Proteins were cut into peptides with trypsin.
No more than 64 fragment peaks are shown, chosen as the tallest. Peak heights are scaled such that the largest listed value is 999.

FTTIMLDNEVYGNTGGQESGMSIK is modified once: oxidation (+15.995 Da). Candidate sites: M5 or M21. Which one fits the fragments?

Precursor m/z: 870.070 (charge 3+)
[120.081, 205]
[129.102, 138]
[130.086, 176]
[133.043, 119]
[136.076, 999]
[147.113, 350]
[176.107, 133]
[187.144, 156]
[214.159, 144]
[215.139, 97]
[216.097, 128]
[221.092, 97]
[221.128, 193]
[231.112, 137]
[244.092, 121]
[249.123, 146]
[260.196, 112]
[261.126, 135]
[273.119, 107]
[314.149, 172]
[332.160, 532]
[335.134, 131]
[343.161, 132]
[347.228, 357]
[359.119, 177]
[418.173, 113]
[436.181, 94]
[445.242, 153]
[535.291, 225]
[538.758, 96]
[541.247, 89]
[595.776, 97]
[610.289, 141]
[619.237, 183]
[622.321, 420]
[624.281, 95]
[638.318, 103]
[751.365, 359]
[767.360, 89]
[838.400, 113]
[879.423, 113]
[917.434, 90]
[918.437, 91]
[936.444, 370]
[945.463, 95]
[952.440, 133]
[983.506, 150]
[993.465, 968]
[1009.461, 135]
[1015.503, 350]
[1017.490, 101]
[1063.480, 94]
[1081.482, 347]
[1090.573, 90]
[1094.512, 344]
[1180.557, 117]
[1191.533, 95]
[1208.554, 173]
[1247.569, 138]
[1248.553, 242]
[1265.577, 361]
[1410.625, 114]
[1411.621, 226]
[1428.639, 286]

With the modification at M5, the peptide reads FTTIM[Oxidation]LDNEVYGNTGGQESGMSIK. Modification at M5 explains y6 at 622.321, y10 at 993.465 and y13 at 1265.577; modification at M21 does not.

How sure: high
Peak annotations: 147.11: y1; 260.20: y2; 347.23: y3; 535.29: y5; 622.32: y6; 751.37: y7; 879.42: y8; 936.44: y9; 993.47: y10; 1094.51: y11; 1208.55: y12; 1265.58: y13; 1428.64: y14; 249.12: b2; 610.29: b5; 838.40: b7; 952.44: b8; 1081.48: b9; 1180.56: b10; 129.10: y1-H2O; 130.09: y1-NH3; 918.44: y9-H2O; 538.76: y11-H2O++; 1191.53: y12-NH3; 595.78: y12-H2O++; 1247.57: y13-H2O; 1248.55: y13-NH3; 624.28: y13-H2O++; 1410.63: y14-H2O; 1411.62: y14-NH3; 231.11: b2-H2O; 332.16: b3-H2O; 445.24: b4-H2O; 1017.49: b9-CH4SO; 1063.48: b9-H2O; 221.13: a2; 187.14: internal-TI-CO; 215.14: internal-TI; 216.10: internal-NT; 221.09: internal-YG; 244.09: internal-NE; 261.13: internal-IM[Oxidation]; 273.12: internal-GNT; 335.13: internal-YGN; 343.16: internal-LDN; 359.12: internal-DNE; 436.18: internal-YGNT; 120.08: F immonium; 136.08: Y immonium